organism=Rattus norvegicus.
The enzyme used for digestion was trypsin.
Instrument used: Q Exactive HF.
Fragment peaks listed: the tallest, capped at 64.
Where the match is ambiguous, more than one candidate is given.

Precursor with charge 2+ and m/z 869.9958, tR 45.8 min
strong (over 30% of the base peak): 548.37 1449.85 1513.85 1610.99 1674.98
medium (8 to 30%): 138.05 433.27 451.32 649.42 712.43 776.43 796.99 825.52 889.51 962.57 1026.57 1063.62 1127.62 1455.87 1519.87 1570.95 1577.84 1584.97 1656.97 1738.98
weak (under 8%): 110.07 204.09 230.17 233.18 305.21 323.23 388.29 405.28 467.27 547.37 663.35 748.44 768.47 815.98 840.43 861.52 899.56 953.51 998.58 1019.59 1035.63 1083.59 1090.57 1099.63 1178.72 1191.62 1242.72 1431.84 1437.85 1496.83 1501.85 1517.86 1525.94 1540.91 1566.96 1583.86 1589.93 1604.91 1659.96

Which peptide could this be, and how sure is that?
[TMTpro]-QM[Oxidation]M[Oxidation]LIHTPK[TMTpro]
Chance of being right: 99%
Competing matches: none in contention

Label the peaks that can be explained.
451.32 y(1), 548.37 y(2), 649.42 y(3), 899.56 y(5), 433.27 b(1), 840.43 b(4), 953.51 b(5), 1090.57 b(6), 1191.62 b(7), 768.47 y(4)-H2O, 1242.72 y(8)-CH4SO, 663.35 b(3)-CH4SO, 776.43 b(4)-CH4SO, 889.51 b(5)-CH4SO, 1026.57 b(6)-CH4SO, 1127.62 b(7)-CH4SO, 405.28 a(1), 1738.98 prec, 110.07 imm. H, 305.21 cleaved tag

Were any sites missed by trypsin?
There are none.

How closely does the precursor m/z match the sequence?
Taking 869.9956 as the calculated m/z, the error equals +0.2 ppm.

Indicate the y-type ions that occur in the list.
y1, y2, y3 and y5.